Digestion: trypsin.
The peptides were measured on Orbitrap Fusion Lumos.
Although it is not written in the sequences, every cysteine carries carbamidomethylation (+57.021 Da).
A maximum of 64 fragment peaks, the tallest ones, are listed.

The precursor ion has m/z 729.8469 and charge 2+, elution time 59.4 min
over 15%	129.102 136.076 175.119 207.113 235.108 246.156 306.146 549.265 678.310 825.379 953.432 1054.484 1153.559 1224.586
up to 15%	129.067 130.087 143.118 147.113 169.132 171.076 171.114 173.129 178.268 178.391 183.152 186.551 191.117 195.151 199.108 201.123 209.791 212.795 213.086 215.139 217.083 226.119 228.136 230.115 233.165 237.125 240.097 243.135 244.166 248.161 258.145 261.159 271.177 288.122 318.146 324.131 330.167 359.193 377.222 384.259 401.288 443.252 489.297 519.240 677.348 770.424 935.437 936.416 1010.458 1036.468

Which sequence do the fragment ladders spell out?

Neutral mass 1457.679 Da (precursor m/z 729.8469, 2+).

The y ladder begins at 19.018 (water plus a proton) and is read from the C-terminus:
y1 175.119: +156.101 = R
y2 246.156: +71.037 = A
y 549.265: +303.109 = a gap of unknown composition
y 678.310: +129.045 = E
y 825.379: +147.069 = F
y 953.432: +128.053 = Q
y 1054.484: +101.052 = T
y 1153.559: +99.075 = V
y 1224.586: +71.027 = A
MH+ minus the last y ion: 234.10 = perhaps A + Y, or F + S, or H + P (order unknown)

Reading from the N-terminal end, the b series starts at a proton (1.007):
b2 235.108: +234.101 = perhaps A + Y, or F + S, or H + P (order unknown)
b3 306.146: +71.038 = A

Combined: {234.101}AVTQFE{303.109}AR. These steps give only the mass of each gap.

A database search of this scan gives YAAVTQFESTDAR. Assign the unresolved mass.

Gap 234.101 -> YA (234.100)
Gap 303.109 -> STD (303.107)
Calculated mass 1457.679 Da; observed 1457.679 Da.

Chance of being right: 99%
Fragment ions:
175.119: y1
246.156: y2
549.265: y5
678.310: y6
825.379: y7
953.432: y8
1054.484: y9
1153.559: y10
1224.586: y11
235.108: b2
306.146: b3
935.437: y8-H2O
936.416: y8-NH3
1036.468: y9-H2O
519.240: y9-NH3(2+)
207.113: a2
143.118: int. AV-CO
171.114: int. AV
173.129: int. VT-CO
201.123: int. VT
217.083: int. ES
230.115: int. TQ
288.122: int. TDA
136.076: Y immonium